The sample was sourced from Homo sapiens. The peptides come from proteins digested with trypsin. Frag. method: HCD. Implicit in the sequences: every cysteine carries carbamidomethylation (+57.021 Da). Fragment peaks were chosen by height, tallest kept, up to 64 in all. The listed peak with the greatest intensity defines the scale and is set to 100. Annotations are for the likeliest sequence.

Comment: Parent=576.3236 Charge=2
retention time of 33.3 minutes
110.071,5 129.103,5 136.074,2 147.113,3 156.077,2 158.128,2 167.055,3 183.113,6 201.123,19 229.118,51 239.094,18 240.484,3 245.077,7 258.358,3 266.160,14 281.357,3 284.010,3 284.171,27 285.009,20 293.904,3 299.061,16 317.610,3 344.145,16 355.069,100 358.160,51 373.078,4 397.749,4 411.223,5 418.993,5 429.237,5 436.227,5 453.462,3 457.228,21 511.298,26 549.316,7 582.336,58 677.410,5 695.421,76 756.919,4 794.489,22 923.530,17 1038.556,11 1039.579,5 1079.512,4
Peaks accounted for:
147.113  y1 +K
284.171  y2 +H
511.298  y5 +GAV
582.336  y6 +A
695.421  y7 +I
794.489  y8 +V
397.749  y8^2
923.530  y9 +Q[Deamidated]
1038.556  y10 +D
229.118  b2 +LD
358.160  b3 +Q[Deamidated]
457.228  b4 +V
129.103  y1-H2O
266.160  y2-H2O
201.123  a2
429.237  a4
245.077  int. DQ[Deamidated]
344.145  int. DQ[Deamidated]V
110.071  immonium H
Peptide call: LDQ[Deamidated]VIAGAVHK
Confidence: high
Mods: deamidation on Q3 | Chemical formula: C51H86N14O16 | Theoretical neutral mass: 1150.6346 Da | Bonds covered: 8 of 10 | Taxon: Homo sapiens | Observed mass: 1150.633 Da | Order taken from the database: G7-V9